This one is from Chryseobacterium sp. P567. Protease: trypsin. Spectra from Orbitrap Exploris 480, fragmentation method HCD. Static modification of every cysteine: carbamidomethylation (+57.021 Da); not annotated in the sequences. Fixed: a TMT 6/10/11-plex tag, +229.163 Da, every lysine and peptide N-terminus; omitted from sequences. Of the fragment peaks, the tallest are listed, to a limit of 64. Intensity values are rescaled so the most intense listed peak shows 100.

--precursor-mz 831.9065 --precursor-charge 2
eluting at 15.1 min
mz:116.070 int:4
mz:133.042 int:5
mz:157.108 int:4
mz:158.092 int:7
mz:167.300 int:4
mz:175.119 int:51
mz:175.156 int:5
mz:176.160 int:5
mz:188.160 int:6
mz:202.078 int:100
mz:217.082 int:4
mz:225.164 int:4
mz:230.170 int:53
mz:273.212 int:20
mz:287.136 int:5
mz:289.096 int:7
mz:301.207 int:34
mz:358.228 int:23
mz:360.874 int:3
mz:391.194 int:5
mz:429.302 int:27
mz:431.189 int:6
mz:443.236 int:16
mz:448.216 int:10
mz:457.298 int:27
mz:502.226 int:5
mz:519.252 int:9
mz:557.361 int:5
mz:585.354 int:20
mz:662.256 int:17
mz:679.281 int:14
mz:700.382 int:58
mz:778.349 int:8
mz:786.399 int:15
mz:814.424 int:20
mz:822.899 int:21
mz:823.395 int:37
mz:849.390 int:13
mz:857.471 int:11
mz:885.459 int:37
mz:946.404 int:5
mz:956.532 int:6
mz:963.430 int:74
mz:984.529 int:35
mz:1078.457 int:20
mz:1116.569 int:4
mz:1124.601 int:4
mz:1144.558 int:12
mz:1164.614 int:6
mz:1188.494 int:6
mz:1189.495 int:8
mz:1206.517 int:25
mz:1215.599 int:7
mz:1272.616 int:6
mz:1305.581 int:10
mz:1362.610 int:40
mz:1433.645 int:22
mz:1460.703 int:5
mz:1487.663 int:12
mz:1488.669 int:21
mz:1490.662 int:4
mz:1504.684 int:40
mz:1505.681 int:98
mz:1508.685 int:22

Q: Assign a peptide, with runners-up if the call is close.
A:
- AGVQDNAVCAGSER (99%)

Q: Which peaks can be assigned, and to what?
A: y1 = 175.119; y3 = 391.194; y4 = 448.216; y5 = 519.252; y6 = 679.281; y7 = 778.349; y8 = 849.390; y9 = 963.430; y10 = 1078.457; y11 = 1206.517; y12 = 1305.581; y13 = 1362.610; b1 = 301.207; b2 = 358.228; b3 = 457.298; b4 = 585.354; b5 = 700.382; b6 = 814.424; b7 = 885.459; b8 = 984.529; b9 = 1144.558; b10 = 1215.599; b11 = 1272.616; y1-H2O = 157.108; y1-NH3 = 158.092; y2-NH3 = 287.136; y4-NH3 = 431.189; y5-NH3 = 502.226; y6-NH3 = 662.256; y9-NH3 = 946.404; y11-H2O = 1188.494; y11-NH3 = 1189.495; a1 = 273.212; a3 = 429.302; a4 = 557.361; a7 = 857.471; a8 = 956.532; a9 = 1116.569; precursor-H2O++ = 822.899; precursor-NH3++ = 823.395; int(SE) = 217.082; int(CAG) = 289.096; immonium C(cam) = 133.042; cleaved tag = 230.170

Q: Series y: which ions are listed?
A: y1, y3, y4, y5, y6, y7, y8, y9, y10, y11, y12 and y13.